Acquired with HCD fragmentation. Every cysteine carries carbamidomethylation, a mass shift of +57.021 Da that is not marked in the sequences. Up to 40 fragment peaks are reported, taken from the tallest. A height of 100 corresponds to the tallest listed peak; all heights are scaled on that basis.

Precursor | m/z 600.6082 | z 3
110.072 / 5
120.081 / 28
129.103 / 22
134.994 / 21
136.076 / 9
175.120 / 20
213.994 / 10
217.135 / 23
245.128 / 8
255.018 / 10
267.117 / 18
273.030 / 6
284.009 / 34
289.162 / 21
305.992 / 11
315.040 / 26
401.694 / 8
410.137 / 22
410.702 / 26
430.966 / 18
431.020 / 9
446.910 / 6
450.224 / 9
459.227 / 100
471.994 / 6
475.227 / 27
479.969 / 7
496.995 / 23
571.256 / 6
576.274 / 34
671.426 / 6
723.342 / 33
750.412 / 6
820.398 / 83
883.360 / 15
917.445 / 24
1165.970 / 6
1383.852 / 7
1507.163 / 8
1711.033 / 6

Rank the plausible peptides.
MYDMLTGAPPFTGENR
Posterior probability: 0.99

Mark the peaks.
459.23 is y8^2, 820.40 is y7, 576.27 is y5, 723.34 is y6, 120.08 is Imm-F, 475.23 is y4, 410.70 is y7^2, 917.45 is y8, 217.14 is int. PF-28, 410.14 is b3, 289.16 is y2, 175.12 is y1, 267.12 is a2, 883.36 is b8, 136.08 is Imm-Y, 450.22 is y8-18^2, 245.13 is int. PF, 401.69 is y7-18^2

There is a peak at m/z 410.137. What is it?
At m/z 410.137 the ion is b3, which denotes the first 3 residues (MYD), charge 1+.

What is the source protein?
Ribosomal protein S6 kinase beta-1 (RPS6KB1, P23443), residues 283 to 298.